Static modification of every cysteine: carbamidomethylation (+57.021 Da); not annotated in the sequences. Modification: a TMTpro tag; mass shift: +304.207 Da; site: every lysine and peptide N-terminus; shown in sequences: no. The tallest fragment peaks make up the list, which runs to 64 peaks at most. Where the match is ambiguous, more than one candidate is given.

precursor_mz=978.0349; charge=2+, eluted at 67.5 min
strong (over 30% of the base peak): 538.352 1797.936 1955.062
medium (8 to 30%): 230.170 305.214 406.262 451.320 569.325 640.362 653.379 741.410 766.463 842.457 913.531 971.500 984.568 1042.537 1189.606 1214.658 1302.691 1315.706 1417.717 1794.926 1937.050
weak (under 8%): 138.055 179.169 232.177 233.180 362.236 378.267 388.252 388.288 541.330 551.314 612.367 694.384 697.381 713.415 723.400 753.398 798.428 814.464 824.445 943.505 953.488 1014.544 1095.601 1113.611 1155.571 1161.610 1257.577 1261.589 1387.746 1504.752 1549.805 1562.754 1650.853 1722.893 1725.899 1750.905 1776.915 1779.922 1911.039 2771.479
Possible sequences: {"TYATTEAFIDSK": "high, 99%"}
Modified residues: only the fixed ones; Chemical formula: C76[13C]14H141N15[15N]4O28; Theoretical neutral mass: 1954.0545 Da; Precursor error: +0.4 ppm; Explained intensity: 75%; From protein: Synapsin-3 (Syn3, O70441); Location: 278-289; Taxon: Rattus norvegicus; Order not fixed by the main ion series: none
Ion assignments: cleaved tag at 305.214 | a1 at 378.267 | b1 at 406.262 | y1 at 451.320 | y2 at 538.352 | a2 at 541.330 | b2-H2O at 551.314 | b2 at 569.325 | a3 at 612.367 | b3 at 640.362 | y3 at 653.379 | a4 at 713.415 | b4-H2O at 723.400 | b4 at 741.410 | y4 at 766.463 | a5 at 814.464 | b5-H2O at 824.445 | b5 at 842.457 | y5 at 913.531 | a6 at 943.505 | b6-H2O at 953.488 | b6 at 971.500 | y6 at 984.568 | a7 at 1014.544 | b7 at 1042.537 | y7-H2O at 1095.601 | y7 at 1113.611 | a8 at 1161.610 | b8 at 1189.606 | y8 at 1214.658 | b9 at 1302.691 | y9 at 1315.706 | b10 at 1417.717 | b11 at 1504.752 | y11 at 1549.805 | precursor at 1955.062

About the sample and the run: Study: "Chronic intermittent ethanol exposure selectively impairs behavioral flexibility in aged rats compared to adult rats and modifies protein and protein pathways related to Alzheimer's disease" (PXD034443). Species: Rattus norvegicus. Enzyme: trypsin. The mass spectrometer used for acquisition was Q Exactive HF.